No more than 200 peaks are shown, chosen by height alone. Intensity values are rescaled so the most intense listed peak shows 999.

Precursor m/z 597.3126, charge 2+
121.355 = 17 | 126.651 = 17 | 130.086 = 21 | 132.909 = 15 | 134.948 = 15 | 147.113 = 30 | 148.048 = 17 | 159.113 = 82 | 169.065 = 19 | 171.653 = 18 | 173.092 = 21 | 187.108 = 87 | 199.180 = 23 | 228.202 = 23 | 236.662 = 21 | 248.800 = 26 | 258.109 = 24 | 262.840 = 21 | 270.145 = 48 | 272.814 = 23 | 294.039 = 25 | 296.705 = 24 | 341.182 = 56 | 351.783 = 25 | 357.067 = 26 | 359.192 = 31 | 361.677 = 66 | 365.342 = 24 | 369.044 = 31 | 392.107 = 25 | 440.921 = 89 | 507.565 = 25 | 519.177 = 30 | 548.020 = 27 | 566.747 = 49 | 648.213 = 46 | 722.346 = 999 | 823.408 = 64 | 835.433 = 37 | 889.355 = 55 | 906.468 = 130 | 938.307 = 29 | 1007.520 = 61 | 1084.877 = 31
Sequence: SVTALPYEGTR
Match probability: 90%
PTMs: none | Chemical formula: C52H84N14O18 | Monoisotopic mass: 1192.6088 Da | Bonds covered: 4 of 10 | Observed mass: 1192.611 Da
Annotated peaks:
mz,ion
159.113,a2
173.092,internal-TA
187.108,b2
270.145,b3-H2O
341.182,b4-H2O
359.192,b4
361.677,y6²⁺
722.346,y6
835.433,y7
906.468,y8
1007.520,y9

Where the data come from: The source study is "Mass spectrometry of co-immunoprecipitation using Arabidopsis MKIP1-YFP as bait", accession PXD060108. Origin (species): Arabidopsis thaliana. Recorded for this sample: strain: Col-0; extract: anti-YFP co-immunoprecipitate. Proteins were subjected to digestion with trypsin. The measurements were made on Q Exactive. Charge deconvolution was applied to those fragments whose charge was readable.